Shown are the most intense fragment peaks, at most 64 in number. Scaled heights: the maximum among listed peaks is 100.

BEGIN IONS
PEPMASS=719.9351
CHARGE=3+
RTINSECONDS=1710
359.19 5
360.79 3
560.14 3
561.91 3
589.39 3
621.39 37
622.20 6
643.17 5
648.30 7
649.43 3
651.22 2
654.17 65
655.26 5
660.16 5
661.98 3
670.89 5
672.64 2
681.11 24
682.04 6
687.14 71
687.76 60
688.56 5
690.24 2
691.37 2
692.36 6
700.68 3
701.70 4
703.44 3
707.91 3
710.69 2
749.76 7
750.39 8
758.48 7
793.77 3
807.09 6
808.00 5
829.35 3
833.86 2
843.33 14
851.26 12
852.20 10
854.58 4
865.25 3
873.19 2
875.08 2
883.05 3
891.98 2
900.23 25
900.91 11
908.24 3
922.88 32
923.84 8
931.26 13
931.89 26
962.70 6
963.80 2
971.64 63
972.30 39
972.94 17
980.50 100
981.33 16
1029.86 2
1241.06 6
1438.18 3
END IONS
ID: VVC(cam)DADDS(ph)DS(ph)DVVSDKSGK (highly likely, 85%)
Modified residues: carbamidomethylation on C3, phosphorylation on S8 and phosphorylation on S10
Chemical formula: C78H130N22O43P2S
Monoisotopic mass: 2156.7858 Da
Bonds covered: 7 of 18
From protein: Protein IWS1 homolog (Iws1, Q8C1D8)
Protein's organism: Mus musculus
Observed mass: 2156.783 Da
Residues the ladder does not order: D4-D6, S8-V12, S14-K19
Assigned peaks:
y6	621.39
y7++	360.79
y12++	692.36
y13++	749.76
y16++	900.23
y17++	980.50
y17+++	654.17
y18++	1029.86
b3	359.19
b6	660.16
y7-NH3	703.44
y14-H3PO4++	758.48
y15-H3PO4++	793.77
y16-H3PO4++	851.26
y17-H3PO4++	931.26
y18-H2O+++	681.11
p-H3PO4+++	687.76
y6 iso1	622.20

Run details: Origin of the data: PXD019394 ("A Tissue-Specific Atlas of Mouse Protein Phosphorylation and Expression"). The sample was taken from Mus musculus. Protease: trypsin. These are CID spectra acquired on LTQ Orbitrap. Low-resolution MS/MS; allow 0.5 m/z on fragment masses.